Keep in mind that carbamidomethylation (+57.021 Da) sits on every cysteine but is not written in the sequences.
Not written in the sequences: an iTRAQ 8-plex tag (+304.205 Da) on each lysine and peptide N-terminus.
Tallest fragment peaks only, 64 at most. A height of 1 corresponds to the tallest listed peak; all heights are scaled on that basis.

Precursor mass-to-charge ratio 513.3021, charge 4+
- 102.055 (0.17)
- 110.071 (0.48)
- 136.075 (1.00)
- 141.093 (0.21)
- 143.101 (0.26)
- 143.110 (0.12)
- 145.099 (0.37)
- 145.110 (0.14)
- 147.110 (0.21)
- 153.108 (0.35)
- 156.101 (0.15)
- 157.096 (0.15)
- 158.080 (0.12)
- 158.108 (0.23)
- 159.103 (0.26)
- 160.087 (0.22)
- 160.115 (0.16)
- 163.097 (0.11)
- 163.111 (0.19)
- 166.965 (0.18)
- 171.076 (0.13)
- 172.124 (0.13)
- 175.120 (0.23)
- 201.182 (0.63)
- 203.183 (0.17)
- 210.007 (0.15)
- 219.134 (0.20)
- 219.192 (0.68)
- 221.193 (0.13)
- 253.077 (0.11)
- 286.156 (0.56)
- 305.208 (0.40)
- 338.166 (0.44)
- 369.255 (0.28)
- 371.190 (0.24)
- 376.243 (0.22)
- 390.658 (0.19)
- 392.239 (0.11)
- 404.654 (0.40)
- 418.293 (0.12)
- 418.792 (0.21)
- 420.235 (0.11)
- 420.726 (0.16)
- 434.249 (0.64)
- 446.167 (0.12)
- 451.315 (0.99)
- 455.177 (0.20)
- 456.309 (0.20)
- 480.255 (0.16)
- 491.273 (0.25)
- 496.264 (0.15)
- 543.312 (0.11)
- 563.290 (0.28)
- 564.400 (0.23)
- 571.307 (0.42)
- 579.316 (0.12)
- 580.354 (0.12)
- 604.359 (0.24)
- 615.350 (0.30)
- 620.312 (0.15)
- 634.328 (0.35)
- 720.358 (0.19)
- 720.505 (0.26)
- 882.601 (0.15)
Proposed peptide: EEAYKEQIK - high
PTMs: only the fixed ones
Elemental formula: C71[13C]21H152N21[15N]3O27
Intensity explained: 28%
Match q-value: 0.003
Measured neutral mass: 2049.179 Da
Order not fixed by the main ion series: Y4-K5, E6-Q7
Fragment matches: Imm-E = 102.055; Imm-Y = 136.075; cleaved tag = 305.208; int(EQI) = 371.190; b1+ = 434.249; y1+ = 451.315; b2+ = 563.290; y2+ = 564.400; b5++ = 615.350; b3+ = 634.328

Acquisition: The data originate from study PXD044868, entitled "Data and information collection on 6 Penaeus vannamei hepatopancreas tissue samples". The sample was taken from Penaeus vannamei. Conditions of this sample: material: hepatopancreas; treatment: white spot syndrome virus infection; time: 12 h post infection. Protease for the digest: trypsin. For these measurements the instrument was Q Exactive HF.